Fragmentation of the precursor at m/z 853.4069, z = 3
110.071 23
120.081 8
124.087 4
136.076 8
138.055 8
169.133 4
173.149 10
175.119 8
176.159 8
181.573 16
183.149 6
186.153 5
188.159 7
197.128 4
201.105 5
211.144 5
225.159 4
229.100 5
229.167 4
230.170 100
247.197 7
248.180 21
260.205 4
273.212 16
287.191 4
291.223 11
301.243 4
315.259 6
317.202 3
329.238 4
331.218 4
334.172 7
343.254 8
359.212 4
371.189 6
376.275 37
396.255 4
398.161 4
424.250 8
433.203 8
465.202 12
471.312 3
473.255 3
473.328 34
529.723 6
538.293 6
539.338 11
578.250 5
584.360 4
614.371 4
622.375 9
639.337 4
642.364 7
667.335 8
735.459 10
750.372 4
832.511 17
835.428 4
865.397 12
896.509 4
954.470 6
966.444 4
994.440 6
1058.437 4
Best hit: (tmt)-GHNEM(ox)DEPMFTQPLM(ox)YK(tmt)
Posterior probability: 90%
Other possibilities: (tmt)-GHNEM(ox)DEPM(ox)FTQPLMYK(tmt) (5%)
The doubt is over which residue is modified.
Chemical formula: C106[13C]8H174N24[15N]2O34S3; Intensity explained: 53%; Cleavages seen: 10 of 16
Marked peaks (best match):
110.071 imm H
120.081 imm F
136.076 imm Y
230.170 cleaved tag
287.191 b1
334.172 b4^2
376.275 y1
396.255 a2
424.250 b2
465.202 b6^2
529.723 b7^2
538.293 b3
539.338 y2
578.250 b8^2
622.375 y3-CH4SO
639.337 a4
667.335 b4
735.459 y4-CH4SO
750.372 b5-CH4SO
832.511 y5-CH4SO
865.397 b6-CH4SO
896.509 y5
994.440 b7-CH4SO
1058.437 b7

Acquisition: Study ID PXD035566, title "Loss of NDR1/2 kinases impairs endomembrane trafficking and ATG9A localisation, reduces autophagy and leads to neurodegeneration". The sample was taken from Mus musculus. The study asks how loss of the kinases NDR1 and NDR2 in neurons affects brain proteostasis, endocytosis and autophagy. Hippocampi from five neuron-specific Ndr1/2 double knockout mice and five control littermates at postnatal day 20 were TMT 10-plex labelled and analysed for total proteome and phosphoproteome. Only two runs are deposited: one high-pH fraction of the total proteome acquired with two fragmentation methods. Sample details: strain: C57BL/6J background; material: hippocampus; time: postnatal day 20; extract: total proteome (phospho-enrichment flow-through), high-pH reversed-phase fraction; tmt mix: 5 control and 5 Ndr1/2 double knockout hippocampi; fraction: high-pH fraction 4. Digestion protease: trypsin. Instrument: Orbitrap Eclipse; fragmentation: HCD.